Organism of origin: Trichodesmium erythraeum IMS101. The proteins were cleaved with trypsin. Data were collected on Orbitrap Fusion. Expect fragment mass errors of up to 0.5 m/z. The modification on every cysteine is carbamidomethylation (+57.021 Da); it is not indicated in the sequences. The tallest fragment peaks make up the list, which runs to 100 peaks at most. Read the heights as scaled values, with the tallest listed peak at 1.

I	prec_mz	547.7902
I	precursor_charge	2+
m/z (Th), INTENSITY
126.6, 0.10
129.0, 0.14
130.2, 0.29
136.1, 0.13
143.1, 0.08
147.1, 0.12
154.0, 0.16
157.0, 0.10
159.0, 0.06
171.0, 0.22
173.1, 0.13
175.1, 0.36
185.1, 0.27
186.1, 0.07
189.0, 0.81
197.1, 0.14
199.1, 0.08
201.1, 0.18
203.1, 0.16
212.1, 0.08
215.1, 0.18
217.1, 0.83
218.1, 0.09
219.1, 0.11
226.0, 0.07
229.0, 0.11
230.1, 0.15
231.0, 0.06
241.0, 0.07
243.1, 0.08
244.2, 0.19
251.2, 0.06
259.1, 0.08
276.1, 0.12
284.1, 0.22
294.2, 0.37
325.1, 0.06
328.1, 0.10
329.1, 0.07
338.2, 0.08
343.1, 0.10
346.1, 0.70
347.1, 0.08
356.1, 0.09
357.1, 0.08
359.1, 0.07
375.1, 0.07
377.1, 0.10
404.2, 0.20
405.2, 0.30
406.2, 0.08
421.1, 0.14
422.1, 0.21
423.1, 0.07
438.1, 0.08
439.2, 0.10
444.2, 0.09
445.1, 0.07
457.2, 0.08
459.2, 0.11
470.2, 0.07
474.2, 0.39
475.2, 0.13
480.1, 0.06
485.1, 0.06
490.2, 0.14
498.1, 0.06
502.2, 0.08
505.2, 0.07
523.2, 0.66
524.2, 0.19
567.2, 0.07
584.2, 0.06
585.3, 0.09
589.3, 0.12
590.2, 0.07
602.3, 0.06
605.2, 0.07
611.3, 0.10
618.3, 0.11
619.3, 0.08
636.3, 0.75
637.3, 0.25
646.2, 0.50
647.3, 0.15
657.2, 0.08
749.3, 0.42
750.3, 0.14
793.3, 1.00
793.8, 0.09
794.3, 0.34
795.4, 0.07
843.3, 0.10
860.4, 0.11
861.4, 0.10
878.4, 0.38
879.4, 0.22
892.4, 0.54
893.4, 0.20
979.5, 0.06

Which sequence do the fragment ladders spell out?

A neutral mass of 1093.566 Da follows from the precursor at m/z 547.7902 with charge 2+.

Stepping through the y ions from the C-terminus, beginning from water plus a proton (19.018):
y1 147.1: +128.1 = K/Q
y2 294.2: +147.1 = F
y3 422.1: +127.9 = K/Q
y4 523.2: +101.1 = T
y5 636.3: +113.1 = L/I
y6 749.3: +113.0 = L/I
y7 878.4: +129.1 = E
Between the last y ion and the whole peptide (MH+): 216.2 = a mass that would fit D + T, or E + S

From the N-terminus, the b series, with one proton (1.007) as its origin:
b2 217.1: +216.1 = a mass that would fit D + T, or E + S
b3 346.1: +129.0 = E
b4 459.2: +113.1 = L/I

Sequence with mass gaps: (216.1 Da)ELLT(K/Q)F(K/Q). Leu and Ile weigh the same, so both are written L.

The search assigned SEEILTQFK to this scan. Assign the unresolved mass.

SE accounts for the 216.1 gap (calc. 216.075).
Peptide mass: 1093.566 Da (calculated).

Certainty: very strong, 99%
Explained peaks: b2 = 217.1; a2 = 189.0; y5 = 636.3; b3 = 346.1; y4 = 523.2; y6 = 749.3; y7 = 878.4; y2 = 294.2; y3-NH3 = 405.2; y5 M+1 = 637.3; y7 M+1 = 879.4; y3 = 422.1; y3-H2O = 404.2; y4 M+1 = 524.2; y1-H2O = 129.0; y6 M+1 = 750.3; y1 = 147.1; y2-H2O = 276.1; b4 = 459.2; y7-H2O = 860.4; y5-H2O = 618.3; b3-H2O = 328.1; y3-NH3 M+1 = 406.2; b2-H2O = 199.1; y3 M+1 = 423.1; y4-H2O = 505.2; y6++ = 375.1